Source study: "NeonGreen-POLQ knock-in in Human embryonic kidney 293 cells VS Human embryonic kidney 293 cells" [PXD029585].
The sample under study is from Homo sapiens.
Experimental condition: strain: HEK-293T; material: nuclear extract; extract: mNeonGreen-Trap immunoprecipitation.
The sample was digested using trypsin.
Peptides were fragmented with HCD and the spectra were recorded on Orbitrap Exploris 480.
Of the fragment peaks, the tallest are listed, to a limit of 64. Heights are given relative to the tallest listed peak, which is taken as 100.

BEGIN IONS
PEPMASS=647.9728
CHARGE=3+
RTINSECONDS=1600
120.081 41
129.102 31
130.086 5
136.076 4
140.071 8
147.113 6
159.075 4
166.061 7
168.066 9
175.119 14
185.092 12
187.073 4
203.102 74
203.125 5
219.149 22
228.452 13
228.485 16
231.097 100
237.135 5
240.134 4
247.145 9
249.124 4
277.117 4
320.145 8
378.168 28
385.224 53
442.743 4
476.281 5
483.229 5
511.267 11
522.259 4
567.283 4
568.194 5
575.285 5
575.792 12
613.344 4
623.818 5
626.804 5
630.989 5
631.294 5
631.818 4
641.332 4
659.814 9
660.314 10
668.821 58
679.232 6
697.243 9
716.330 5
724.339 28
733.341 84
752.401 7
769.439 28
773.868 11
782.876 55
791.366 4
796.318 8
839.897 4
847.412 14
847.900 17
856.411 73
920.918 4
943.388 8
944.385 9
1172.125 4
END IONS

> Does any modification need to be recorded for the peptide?
No, there is none to report.

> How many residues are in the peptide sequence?
Its length is 16 residues.

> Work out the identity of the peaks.
175.12,y1
476.28,y4
769.44,y6
385.22,y6^2
442.74,y7^2
511.27,y8^2
575.79,y9^2
668.82,y11^2
733.34,y12^2
782.88,y13^2
856.41,y14^2
231.10,b2
378.17,b3
659.81,y11-H2O^2
660.31,y11-NH3^2
724.34,y12-H2O^2
773.87,y13-H2O^2
847.41,y14-H2O^2
847.90,y14-NH3^2
203.10,a2
159.08,internal EG-CO
187.07,internal EG
219.15,internal FV-CO
247.15,internal FV
249.12,internal EF-CO
277.12,internal EF
120.08,imm. F

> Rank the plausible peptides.
1. TEFVEGEEHDHRITSR, probability 99%

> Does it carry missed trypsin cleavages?
The missed-cleavage count is 1, with no cut after R12.

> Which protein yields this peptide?
Kinesin-like protein KIF14 (KIF14, Q15058), residues 583 to 598.

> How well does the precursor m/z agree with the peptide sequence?
The calculated m/z equals 647.9732; accordingly, the error equals -0.6 ppm.

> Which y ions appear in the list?
y1, y4, y6, y7, y8, y9, y11, y12, y13 and y14.